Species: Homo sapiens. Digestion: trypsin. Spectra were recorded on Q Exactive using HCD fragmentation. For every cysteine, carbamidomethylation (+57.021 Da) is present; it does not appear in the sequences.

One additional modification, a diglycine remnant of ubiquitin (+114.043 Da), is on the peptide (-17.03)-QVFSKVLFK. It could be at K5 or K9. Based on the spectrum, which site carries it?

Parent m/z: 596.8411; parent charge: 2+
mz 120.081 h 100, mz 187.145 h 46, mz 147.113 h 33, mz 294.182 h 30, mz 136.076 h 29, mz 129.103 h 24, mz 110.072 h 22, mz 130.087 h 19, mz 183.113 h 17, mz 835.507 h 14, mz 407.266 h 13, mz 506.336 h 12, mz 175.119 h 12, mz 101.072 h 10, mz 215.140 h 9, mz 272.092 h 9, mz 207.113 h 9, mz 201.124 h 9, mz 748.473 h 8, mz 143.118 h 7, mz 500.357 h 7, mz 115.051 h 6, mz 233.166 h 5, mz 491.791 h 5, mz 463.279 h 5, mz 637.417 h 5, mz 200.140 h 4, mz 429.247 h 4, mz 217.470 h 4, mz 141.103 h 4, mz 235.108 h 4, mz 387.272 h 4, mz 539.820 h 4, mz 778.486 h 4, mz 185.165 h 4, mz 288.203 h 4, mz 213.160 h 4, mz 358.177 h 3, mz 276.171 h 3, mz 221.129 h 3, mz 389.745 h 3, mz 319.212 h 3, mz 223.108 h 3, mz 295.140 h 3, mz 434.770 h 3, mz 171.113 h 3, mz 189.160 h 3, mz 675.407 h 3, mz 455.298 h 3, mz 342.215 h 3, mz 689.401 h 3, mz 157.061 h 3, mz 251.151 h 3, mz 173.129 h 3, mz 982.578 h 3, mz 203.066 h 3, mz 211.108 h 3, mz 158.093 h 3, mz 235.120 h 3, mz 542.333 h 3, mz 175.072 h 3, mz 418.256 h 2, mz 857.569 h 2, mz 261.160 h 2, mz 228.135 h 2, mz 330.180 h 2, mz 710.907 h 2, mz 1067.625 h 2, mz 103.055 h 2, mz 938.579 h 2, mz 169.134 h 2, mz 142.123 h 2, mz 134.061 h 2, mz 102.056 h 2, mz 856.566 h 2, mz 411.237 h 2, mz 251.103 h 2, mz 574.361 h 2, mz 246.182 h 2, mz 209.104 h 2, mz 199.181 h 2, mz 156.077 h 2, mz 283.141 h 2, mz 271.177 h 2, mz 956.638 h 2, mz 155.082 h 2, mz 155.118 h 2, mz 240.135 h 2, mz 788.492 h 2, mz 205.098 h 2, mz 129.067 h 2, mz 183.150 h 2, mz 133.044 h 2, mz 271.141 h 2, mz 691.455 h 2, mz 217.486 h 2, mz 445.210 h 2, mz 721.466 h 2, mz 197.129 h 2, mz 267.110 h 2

The modification resides on K5; written in full, (-17.03)-QVFSK(+114.04)VLFK. For y1 at 147.113, y2 at 294.182 and y3 at 407.266, K5 gives a match and placement on K9 gives none.

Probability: 0.99
Annotation:
  101.072 Imm-Q
  120.081 Imm-F
  129.103 y1-H2O
  130.087 y1-NH3
  147.113 y1
  183.113 a2
  185.165 int. VL-CO
  207.113 int. FS-CO
  211.108 b2
  213.160 int. VL
  233.166 int. LF-CO
  235.108 int. FS
  261.160 int. LF
  276.171 y2-H2O
  294.182 y2
  330.180 a3
  342.215 int. K(+114.04)V
  358.177 b3
  407.266 y3
  411.237 int. SK(+114.04)V-H2O
  418.256 y6^2
  429.247 int. SK(+114.04)V
  445.210 b4
  455.298 int. K(+114.04)VL
  491.791 y7^2
  506.336 y4
  542.333 int. SK(+114.04)VL
  748.473 y5
  835.507 y6
  982.578 y7